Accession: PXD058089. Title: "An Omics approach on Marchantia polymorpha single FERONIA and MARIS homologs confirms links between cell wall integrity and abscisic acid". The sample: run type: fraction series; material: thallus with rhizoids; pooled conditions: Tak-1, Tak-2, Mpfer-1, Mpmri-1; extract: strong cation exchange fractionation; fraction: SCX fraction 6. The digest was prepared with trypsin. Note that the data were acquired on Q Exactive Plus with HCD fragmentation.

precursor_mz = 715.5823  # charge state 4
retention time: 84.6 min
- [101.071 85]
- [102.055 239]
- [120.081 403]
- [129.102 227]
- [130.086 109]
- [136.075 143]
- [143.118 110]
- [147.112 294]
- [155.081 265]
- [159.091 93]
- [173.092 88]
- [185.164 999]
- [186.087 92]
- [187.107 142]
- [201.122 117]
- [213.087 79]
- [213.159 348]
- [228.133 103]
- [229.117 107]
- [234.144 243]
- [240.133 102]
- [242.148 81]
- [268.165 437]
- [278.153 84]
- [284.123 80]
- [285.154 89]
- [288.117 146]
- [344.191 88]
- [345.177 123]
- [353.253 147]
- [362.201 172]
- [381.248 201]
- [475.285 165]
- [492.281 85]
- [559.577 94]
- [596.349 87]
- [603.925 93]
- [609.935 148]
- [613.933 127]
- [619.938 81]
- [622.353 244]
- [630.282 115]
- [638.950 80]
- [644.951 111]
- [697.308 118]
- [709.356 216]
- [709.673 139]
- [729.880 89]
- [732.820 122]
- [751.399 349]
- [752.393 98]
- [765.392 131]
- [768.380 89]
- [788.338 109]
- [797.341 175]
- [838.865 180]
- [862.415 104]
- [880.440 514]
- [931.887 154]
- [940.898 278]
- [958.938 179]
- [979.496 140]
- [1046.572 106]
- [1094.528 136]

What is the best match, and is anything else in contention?
  EKDEKDFLN(+0.98)GSEAETADVEEFLQSK (0.85)

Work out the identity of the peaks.
147.112 = y1 | 234.144 = y2 | 362.201 = y3 | 475.285 = y4 | 622.353 = y5 | 751.399 = y6 | 880.440 = y7 | 979.496 = y8 | 1094.528 = y9 | 697.308 = b12^2 | 732.820 = b13^2 | 797.341 = b14^2 | 940.898 = b17^2 | 129.102 = y1-H2O | 130.086 = y1-NH3 | 344.191 = y3-H2O | 173.092 = y3-NH3^2 | 862.415 = y7-H2O | 240.133 = b2-H2O | 788.338 = b14-H2O^2 | 838.865 = b15-H2O^2 | 931.887 = b17-H2O^2 | 102.055 = a1 | 345.177 = a3 | 201.122 = internal-LN(+0.98)-CO | 229.117 = internal-LN(+0.98) | 242.148 = internal-LQ | 288.117 = internal-SEA | 101.071 = immonium Q | 120.081 = immonium F

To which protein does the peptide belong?
Peptidase M16 N-terminal domain-containing protein (Mp_3g04410, A0AAF6AXD4), residues 196 to 220; it is shared, with other genes numbering 1.